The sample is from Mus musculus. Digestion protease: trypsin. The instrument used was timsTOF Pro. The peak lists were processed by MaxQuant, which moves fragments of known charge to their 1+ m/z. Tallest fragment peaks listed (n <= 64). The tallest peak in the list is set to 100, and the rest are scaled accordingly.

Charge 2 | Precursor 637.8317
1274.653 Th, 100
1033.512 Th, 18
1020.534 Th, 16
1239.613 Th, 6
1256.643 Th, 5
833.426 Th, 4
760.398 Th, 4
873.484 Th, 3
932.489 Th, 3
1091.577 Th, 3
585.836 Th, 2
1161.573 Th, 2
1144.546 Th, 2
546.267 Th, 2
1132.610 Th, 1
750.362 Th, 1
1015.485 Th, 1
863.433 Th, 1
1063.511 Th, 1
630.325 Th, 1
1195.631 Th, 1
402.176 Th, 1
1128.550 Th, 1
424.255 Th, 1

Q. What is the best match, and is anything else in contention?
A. LQC(cam)LK(hib)DFHK
Est. probability: 0.90

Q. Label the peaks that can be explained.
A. y4 (546.267) | y5 (760.398) | y6 (873.484) | y7 (1033.512) | y8 (1161.573) | b3 (402.176) | b8 (1128.550) | y8-NH3 (1144.546) | precursor (1274.653)

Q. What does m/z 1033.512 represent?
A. m/z 1033.512 = y7; the last 7 residues (CLKDFHK), charge 1+.

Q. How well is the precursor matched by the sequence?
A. Theoretical m/z = 637.8317, thus error = 0.0 ppm.

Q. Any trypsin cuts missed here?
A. Count: 0.

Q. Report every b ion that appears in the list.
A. b3 and b8.